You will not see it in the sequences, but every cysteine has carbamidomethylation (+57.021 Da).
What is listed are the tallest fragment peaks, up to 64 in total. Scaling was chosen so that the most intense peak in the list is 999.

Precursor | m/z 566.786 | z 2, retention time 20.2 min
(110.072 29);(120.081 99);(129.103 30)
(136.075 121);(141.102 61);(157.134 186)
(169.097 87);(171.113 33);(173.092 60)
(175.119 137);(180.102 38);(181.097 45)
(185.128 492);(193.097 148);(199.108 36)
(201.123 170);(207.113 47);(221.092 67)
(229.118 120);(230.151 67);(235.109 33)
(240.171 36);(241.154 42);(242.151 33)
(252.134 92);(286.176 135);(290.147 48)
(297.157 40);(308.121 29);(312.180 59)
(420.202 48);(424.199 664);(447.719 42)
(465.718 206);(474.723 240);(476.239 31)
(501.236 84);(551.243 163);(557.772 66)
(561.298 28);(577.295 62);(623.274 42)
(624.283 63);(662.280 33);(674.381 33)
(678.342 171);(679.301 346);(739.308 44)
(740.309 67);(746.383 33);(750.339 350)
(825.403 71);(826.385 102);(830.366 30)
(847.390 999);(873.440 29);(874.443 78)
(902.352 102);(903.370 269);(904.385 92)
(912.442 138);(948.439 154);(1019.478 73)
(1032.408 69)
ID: LATPAQMNMR (almost certain, 99%)
Formula: C46H81N15O14S2; Monoisotopic mass: 1131.5529 Da; Intensity explained: 62%; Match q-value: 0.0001; Observed mass: 1131.557 Da
Fragment ions: 175.12 -> y1, 420.20 -> y3, 551.24 -> y4, 679.30 -> y5, 750.34 -> y6, 847.39 -> y7, 424.20 -> y7²⁺, 948.44 -> y8, 474.72 -> y8²⁺, 1019.48 -> y9, 185.13 -> b2, 286.18 -> b3, 662.28 -> y5-NH3, 830.37 -> y7-NH3, 465.72 -> y8-H2O²⁺, 501.24 -> y9-H2O²⁺, 157.13 -> a2, 141.10 -> internal PA-CO, 169.10 -> internal PA, 171.11 -> internal TP-CO, 173.09 -> internal AT, 181.10 -> internal TP-H2O, 199.11 -> internal TP, 297.16 -> internal PAQ

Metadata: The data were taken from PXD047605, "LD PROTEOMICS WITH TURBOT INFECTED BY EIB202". The biological material was derived from Scophthalmus maximus. The sample: material: liver lipid droplets; time: 48 hours post-injection; treatment: PBS injection (control). Protease used: trypsin. MS/MS on Q Exactive HF, fragmentation by HCD.